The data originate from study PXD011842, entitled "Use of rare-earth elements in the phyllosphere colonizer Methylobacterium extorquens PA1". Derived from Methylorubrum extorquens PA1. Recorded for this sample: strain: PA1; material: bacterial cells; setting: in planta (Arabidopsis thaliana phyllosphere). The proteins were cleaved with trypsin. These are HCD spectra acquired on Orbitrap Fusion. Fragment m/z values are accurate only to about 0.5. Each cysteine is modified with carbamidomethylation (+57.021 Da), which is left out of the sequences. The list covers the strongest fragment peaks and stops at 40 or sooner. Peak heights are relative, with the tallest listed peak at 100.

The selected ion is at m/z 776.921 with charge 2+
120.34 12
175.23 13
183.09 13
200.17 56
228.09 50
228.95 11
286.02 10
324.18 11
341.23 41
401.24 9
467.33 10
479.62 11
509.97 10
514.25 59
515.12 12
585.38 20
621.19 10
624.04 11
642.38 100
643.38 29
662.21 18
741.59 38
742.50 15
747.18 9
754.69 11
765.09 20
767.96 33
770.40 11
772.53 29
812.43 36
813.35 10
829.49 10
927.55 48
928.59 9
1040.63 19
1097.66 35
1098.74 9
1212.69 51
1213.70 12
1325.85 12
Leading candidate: NLLDGLDAVGAPLER - very high, 99%
Modified residues: none
Chemical formula: C67H113N19O23
Bonds covered: 10 of 14
Neutral mass: 1551.827 Da
Stretches of unproven order: N1-L2, D7-A8, P12-E14
Identified fragments:
120.34 12 ?
175.23 13 y1
183.09 13 ?
200.17 56 a2
228.09 50 b2
228.95 11 ?
286.02 10 ?
324.18 11 b3-NH3
341.23 41 b3
401.24 9 ?
467.33 10 ?
479.62 11 ?
509.97 10 ?
514.25 59 y4
515.12 12 y4 M+1
585.38 20 y5
621.19 10 ?
624.04 11 ?
642.38 100 y6
643.38 29 y6 M+1
662.21 18 ?
741.59 38 y7
742.50 15 y7 M+1
747.18 9 ?
754.69 11 ?
765.09 20 ?
767.96 33 p-H2O(2+)
770.40 11 ?
772.53 29 ?
812.43 36 y8 or b8
813.35 10 ?
829.49 10 ?
927.55 48 y9
928.59 9 y9 M+1
1040.63 19 y10
1097.66 35 y11
1098.74 9 y11 M+1
1212.69 51 y12
1213.70 12 y12 M+1
1325.85 12 y13